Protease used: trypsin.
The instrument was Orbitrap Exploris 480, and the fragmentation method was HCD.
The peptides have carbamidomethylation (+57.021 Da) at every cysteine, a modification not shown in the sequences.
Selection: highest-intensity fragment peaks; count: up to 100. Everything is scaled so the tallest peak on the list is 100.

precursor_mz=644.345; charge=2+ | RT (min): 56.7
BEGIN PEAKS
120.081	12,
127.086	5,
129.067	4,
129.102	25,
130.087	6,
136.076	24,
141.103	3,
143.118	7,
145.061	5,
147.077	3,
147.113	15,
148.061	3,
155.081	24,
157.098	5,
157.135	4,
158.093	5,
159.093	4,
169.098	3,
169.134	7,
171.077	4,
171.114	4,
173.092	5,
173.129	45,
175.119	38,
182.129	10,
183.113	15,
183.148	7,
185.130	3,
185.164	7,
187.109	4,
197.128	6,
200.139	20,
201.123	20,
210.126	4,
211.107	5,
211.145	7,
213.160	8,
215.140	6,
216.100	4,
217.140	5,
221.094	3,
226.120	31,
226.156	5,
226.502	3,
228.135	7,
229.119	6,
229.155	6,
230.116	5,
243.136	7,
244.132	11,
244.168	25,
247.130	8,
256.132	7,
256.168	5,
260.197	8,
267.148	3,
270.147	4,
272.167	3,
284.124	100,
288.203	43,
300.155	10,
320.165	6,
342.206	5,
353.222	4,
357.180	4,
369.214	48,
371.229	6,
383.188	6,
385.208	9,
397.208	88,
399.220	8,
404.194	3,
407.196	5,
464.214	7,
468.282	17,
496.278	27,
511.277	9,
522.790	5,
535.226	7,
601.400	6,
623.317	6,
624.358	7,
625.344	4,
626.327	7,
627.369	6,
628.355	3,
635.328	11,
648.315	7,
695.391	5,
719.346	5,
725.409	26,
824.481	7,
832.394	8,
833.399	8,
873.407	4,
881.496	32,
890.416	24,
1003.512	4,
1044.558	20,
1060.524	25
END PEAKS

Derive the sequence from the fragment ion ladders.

Precursor m/z = 644.345, charge = 2+, neutral mass = 1286.675 Da.

From a start of water plus a proton (19.018), the y ions read from the C-terminal end:
y1 175.119: +156.101 = R
y 511.277: +336.158 = residues left unassigned
y 624.358: +113.081 = L/I
y 725.409: +101.051 = T
y 824.481: +99.072 = V
y 881.496: +57.015 = G
y 1044.558: +163.062 = Y
Spacing between the final y ion and MH+: 243.12 = a gap that fits D + K, or R + S (order open)

b series | from N-terminus | start H+ (1.007):
b 145.061: +144.054 = a gap that fits G + S (order open)
b 244.132: +99.071 = V
b 407.196: +163.064 = Y
b 464.214: +57.018 = G

Putting the steps together: (144.054 Da)VYGVTL(336.158 Da)R. This is not a full sequence. L = Leu or Ile.

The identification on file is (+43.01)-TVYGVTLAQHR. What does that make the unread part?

Gap 144.054 -> (+43.01)-T (144.053)
Gap 336.158 -> AQH (336.155)
Peptide mass: 1286.673 Da (calculated).

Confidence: 85%
Explained peaks:
  175.119 y1+
  881.496 y8+
  226.120 b2-H2O+
  725.409 y6+
  136.076 Imm-Y
  1044.558 y9+
  244.132 b2+
  635.328 prec-H2O++
  511.277 y4+
  464.214 b4+
  824.481 y7+
  624.358 y5+
  371.229 internal GVTL
  145.061 b1+
  407.196 b3+
  158.093 y1-NH3+
  522.790 y9++